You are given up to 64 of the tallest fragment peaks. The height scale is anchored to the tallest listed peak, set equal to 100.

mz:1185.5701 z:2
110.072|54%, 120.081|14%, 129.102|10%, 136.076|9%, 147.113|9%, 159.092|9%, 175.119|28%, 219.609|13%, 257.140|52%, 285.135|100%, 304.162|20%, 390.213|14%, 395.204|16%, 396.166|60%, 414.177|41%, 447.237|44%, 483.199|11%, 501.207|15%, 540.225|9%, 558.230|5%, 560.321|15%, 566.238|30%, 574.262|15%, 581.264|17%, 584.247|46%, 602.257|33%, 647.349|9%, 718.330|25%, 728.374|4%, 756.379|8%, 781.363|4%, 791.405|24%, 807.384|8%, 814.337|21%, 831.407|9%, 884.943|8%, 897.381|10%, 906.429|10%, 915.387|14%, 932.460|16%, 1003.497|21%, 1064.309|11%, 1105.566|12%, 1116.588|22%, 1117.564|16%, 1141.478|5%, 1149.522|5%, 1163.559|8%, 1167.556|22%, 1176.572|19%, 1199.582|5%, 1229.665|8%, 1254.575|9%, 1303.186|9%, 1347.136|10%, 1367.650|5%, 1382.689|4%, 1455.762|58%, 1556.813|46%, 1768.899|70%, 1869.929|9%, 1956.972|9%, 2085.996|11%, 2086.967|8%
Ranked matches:
- HFESTPDTPEIIATIHGEGYR (prob. 99%)
Calculated monoisotopic mass: 2369.1288 Da
Share of listed intensity explained: 72%
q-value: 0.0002
Precursor neutral mass: 2369.126 Da
Peaks accounted for: 285.14 -> b2 | 1768.90 -> y16 | 396.17 -> b3-H2O | 1455.76 -> y13 | 110.07 -> Imm-H | 257.14 -> a2 | 584.25 -> b5-H2O | 1556.81 -> y14 | 414.18 -> b3 | 602.26 -> b5 | 175.12 -> y1 | 718.33 -> y6 | 1116.59 -> y10 | 814.34 -> b7 | 1003.50 -> y9 | 1176.57 -> parent-H2O(2+) | 581.26 -> y5 | 932.46 -> y8 | 395.20 -> y3 | 574.26 -> a5 | 501.21 -> b4 | 915.39 -> b8 | 120.08 -> Imm-F | 483.20 -> b4-H2O | 2086.00 -> y19 | 897.38 -> b8-H2O | 1956.97 -> y18 | 831.41 -> y7 | 1254.58 -> b11 | 136.08 -> Imm-Y | 1869.93 -> y17 | 884.94 -> y16(2+) | 1229.67 -> y11 | 1367.65 -> b12 | 1141.48 -> b10 | 728.37 -> y13(2+)

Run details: Protease for the digest: trypsin. Spectra from Q Exactive.